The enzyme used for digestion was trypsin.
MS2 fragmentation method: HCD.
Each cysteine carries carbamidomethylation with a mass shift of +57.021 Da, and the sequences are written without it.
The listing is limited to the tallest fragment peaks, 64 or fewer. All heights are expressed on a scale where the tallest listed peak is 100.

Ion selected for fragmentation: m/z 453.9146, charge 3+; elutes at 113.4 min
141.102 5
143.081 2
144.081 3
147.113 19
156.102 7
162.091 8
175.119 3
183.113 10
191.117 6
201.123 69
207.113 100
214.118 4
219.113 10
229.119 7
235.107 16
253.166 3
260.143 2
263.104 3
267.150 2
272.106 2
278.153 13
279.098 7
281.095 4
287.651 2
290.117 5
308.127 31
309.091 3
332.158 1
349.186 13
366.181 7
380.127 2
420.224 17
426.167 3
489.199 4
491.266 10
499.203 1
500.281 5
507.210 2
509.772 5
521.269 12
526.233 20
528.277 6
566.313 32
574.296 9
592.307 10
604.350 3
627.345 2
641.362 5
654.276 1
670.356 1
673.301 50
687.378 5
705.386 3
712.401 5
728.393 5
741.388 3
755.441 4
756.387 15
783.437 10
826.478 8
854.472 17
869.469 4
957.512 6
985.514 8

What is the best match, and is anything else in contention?
1. DIIREELAAAMK: secure, 99%

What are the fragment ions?
mz,ion
147.113,y1
278.153,y2
349.186,y3
420.224,y4
491.266,y5
604.350,y6
509.772,y9(2+)
566.313,y10(2+)
229.119,b2
627.345,b5
756.387,b6
869.469,b7
260.143,y2-H2O
201.123,a2
728.393,a6
214.118,internal-AAA
528.277,internal-IREE

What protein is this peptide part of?
Outer membrane protein beta-barrel domain-containing protein (B9G79_11145, A0A1Z3N9I5, Bdellovibrio bacteriovorus), residues 177 to 188.

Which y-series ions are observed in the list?
y1, y2, y3, y4, y5, y6, y9 and y10.

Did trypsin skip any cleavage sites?
Missed after R4; count 1.

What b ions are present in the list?
b2, b5, b6 and b7.